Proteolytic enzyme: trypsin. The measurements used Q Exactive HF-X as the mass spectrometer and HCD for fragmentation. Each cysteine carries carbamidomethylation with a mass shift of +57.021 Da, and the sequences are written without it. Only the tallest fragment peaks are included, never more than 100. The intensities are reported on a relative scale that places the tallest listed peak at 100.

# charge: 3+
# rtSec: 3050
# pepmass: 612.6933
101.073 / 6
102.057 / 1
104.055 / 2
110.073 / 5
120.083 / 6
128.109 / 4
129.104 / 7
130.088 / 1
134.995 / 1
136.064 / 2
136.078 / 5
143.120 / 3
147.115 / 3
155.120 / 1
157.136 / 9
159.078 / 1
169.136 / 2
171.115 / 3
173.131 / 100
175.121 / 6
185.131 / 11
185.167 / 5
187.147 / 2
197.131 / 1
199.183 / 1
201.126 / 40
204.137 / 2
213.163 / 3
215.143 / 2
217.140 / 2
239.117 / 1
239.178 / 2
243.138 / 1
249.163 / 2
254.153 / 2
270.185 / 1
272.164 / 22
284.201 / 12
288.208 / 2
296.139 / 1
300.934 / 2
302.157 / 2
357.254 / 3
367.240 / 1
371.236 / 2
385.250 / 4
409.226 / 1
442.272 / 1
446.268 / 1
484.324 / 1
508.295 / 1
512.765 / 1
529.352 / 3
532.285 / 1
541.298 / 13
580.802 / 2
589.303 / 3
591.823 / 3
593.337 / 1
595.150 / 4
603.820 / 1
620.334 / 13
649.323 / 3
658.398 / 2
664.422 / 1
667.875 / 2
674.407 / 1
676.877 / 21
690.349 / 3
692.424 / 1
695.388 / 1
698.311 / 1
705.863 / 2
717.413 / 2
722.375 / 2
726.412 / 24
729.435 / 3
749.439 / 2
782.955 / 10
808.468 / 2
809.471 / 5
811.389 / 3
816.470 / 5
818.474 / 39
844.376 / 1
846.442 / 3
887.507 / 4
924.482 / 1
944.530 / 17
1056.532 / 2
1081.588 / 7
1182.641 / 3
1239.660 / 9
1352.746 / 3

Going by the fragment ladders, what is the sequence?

The neutral mass calculated from the precursor m/z 612.6933 and charge 3+ is 1835.058 Da.

Beginning at water plus a proton (19.018), read the y ions from the C-terminus:
y1 175.121: +156.103 = R
y2 288.208: +113.087 = L/I
y4 529.352: +241.144 = a gap, perhaps L/I + Q
y5 658.398: +129.046 = E
y6 729.435: +71.037 = A
y7 816.470: +87.035 = S
y8 887.507: +71.037 = A
y9 944.530: +57.023 = G
y10 1081.588: +137.058 = H
y11 1182.641: +101.053 = T
y12 1239.660: +57.019 = G
y13 1352.746: +113.086 = L/I
The whole peptide (MH+) lies 483.32 above the last y ion, matching a stretch that the mass alone does not identify

b series, read from the N-terminus, beginning at a proton (1.007):
b2 201.126: +200.119 = a gap, perhaps L/I + S, or T + V
b3 272.164: +71.038 = A
b4 385.250: +113.086 = L/I
b5 484.324: +99.074 = V

Together the steps give {200.119}ALVLGTHGASAE{241.144}LR, with each open stretch written as its mass. L is written for L/I.

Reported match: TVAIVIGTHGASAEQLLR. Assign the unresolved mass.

200.119 Da is TV, whose residues add up to 200.116.
241.144 Da is QL, whose residues add up to 241.143.
The whole peptide comes to 1835.026 Da, against 1835.058 measured.

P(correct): 0.99
Annotation: 101.07 -> imm(Q), 102.06 -> imm(E), 110.07 -> imm(H), 157.14 -> int. AI-28, 159.08 -> int. GT, 173.13 -> a2, 175.12 -> y1, 185.13 -> int. AI, 185.17 -> int. IV-28, 201.13 -> b2, 213.16 -> int. IV, 239.12 -> int. TH, 254.15 -> b3-18, 270.19 -> int. VIG, 272.16 -> b3, 284.20 -> int. VAI, 288.21 -> y2, 296.14 -> int. GTH, 357.25 -> a4, 367.24 -> b4-18, 371.24 -> int. VIGT, 385.25 -> b4, 409.23 -> int. IGTH, 484.32 -> b5, 529.35 -> y4, 541.30 -> y10^2, 591.82 -> y11^2, 620.33 -> y12^2, 658.40 -> y5, 667.88 -> y13-18^2, 676.88 -> y13^2, 717.41 -> y14-18^2, 726.41 -> y14^2, 729.44 -> y6, 782.96 -> y15^2, 809.47 -> y16-18^2, 816.47 -> y7, 818.47 -> y16^2, 887.51 -> y8, 944.53 -> y9, 1081.59 -> y10, 1182.64 -> y11, 1239.66 -> y12, 1352.75 -> y13
Likely interfering peptide: GIMILEGSDYK, charge 2, m/z 613.32; its peaks: 147.12 -> y1, 171.12 -> b2, 302.16 -> b3, 698.31 -> y6, 811.39 -> y7, 924.48 -> y8